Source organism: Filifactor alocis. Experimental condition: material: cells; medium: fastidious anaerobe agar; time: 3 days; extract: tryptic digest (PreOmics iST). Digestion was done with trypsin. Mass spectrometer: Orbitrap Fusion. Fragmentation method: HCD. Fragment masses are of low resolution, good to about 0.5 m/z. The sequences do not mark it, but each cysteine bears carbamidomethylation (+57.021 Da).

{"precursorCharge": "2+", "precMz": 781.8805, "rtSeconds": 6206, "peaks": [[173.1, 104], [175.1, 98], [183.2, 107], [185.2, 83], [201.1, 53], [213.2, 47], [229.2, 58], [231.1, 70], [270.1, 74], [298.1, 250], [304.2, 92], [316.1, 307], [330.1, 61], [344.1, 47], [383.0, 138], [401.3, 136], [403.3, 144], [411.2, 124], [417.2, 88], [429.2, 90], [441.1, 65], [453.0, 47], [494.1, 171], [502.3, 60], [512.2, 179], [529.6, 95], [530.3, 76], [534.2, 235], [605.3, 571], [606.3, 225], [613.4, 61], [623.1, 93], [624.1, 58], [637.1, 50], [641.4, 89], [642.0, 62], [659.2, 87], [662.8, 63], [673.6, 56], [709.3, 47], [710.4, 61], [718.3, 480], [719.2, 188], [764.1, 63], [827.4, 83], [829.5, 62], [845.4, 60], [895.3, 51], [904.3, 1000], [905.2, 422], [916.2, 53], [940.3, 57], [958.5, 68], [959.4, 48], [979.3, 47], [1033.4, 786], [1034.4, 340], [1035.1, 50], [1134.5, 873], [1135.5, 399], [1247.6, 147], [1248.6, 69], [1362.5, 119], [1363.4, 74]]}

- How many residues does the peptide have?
  13 residues in total.

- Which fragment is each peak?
  904.3 y7, 1134.5 y9, 1033.4 y8, 605.3 y5, 718.3 y6, 905.2 y7 iso1, 1135.5 y9 iso1, 1034.4 y8 iso1, 316.1 b3, 298.1 b3-H2O, 534.2 y4, 606.3 y5 iso1, 719.2 y6 iso1, 512.2 b5-H2O, 1247.6 y10, 403.3 y3, 411.2 b4-H2O, 1362.5 y11, 183.2 b2-H2O, 173.1 a2, 175.1 y1, 304.2 y2, 429.2 b4, 659.2 b6, 827.4 b7-H2O, 530.3 b5, 1363.4 y11 iso1, 1248.6 y10 iso1, 958.5 b8, 502.3 a5, 845.4 b7, 940.3 b8-H2O, 201.1 b2, 959.4 b8 iso1

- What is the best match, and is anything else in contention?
  EADLTEWIAMVER - confident, 99%

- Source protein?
  CTP synthase (pyrG, D6GSP4), residues 271 to 283.

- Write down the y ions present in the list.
  y1, y2, y3, y4, y5, y6, y7, y8, y9, y10 and y11.

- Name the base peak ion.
  m/z 904.3 represents y7, namely the last 7 residues (WIAMVER), charge 1+.

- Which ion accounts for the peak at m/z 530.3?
  Assignment for m/z 530.3: b5, i.e. the first 5 residues (EADLT), charge 1+.